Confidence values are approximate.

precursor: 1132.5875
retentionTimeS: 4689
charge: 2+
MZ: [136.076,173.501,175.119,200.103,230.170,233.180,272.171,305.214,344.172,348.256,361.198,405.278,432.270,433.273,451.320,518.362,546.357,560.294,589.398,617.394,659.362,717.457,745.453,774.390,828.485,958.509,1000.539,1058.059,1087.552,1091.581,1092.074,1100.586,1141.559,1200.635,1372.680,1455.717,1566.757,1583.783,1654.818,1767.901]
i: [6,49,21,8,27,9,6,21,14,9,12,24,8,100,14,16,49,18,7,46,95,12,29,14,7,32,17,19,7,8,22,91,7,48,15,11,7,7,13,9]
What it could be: {"[TMTpro]-QLAQM[Oxidation]GDLEAIDVAQWR": 0.99}
Modified residues: a TMTpro tag on the N-terminus and oxidation on M5
Mass error: +0.6 ppm
Neutral mass: 2263.160 Da
Marked peaks:
y1	175.12
AQ internal	200.10
whole tag	305.21
y2-17	344.17
y2	361.20
a1	405.28
b1	433.27
a2	518.36
b2	546.36
y4	560.29
a3	589.40
b3	617.39
y5	659.36
a4	717.46
b4	745.45
y6	774.39
b5-64	828.49
y8	958.51
b7-64	1000.54
y9	1087.55
precursor-64^2+	1100.59
y10	1200.64
y12	1372.68
y13-64	1455.72
y14-64	1583.78
y15-64	1654.82
y16-64	1767.90

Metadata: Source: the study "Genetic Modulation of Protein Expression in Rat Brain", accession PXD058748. The sample is from Rattus norvegicus. Sample details: material: whole brain. Protein cleavage by trypsin. Setup: Orbitrap Fusion, HCD.